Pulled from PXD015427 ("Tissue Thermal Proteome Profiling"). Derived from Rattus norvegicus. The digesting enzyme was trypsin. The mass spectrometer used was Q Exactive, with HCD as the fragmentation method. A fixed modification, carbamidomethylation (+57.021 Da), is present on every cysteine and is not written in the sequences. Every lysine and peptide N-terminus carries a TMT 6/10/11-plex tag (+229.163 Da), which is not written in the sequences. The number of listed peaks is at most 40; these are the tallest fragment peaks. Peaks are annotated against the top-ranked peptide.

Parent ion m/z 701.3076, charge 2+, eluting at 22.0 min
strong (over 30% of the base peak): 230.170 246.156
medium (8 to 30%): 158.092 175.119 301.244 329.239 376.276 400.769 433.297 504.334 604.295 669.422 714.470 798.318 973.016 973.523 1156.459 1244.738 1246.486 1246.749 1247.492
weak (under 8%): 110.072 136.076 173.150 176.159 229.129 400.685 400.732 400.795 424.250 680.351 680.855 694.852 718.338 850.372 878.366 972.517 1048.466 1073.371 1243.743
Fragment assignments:
| m/z | ion |
|---|---|
| 136.076 | Imm-Y |
| 158.092 | y1-NH3 |
| 175.119 | y1 |
| 229.129 | y2-NH3 |
| 230.170 | tag ion |
| 246.156 | y2 |
| 301.244 | a1 |
| 329.239 | b1 |
| 604.295 | b3 |
| 718.338 | b4 |
| 798.318 | y6 |
| 850.372 | a5 |
| 878.366 | b5 |
| 1073.371 | y8 |
| 1156.459 | b7 |
Call: VCDNCYDAR
How sure: 99%
PTMs: only the fixed ones | Theoretical neutral mass: 1400.6016 Da | Precursor mass error: -0.7 ppm | Backbone bonds with an ion: 6 of 8 | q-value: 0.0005 | Protein: Zinc finger FYVE domain-containing protein 1 (Zfyve1, D4A3T4) | Organism: Rattus norvegicus | Order not fixed by the main ion series: C2-D3, Y6-D7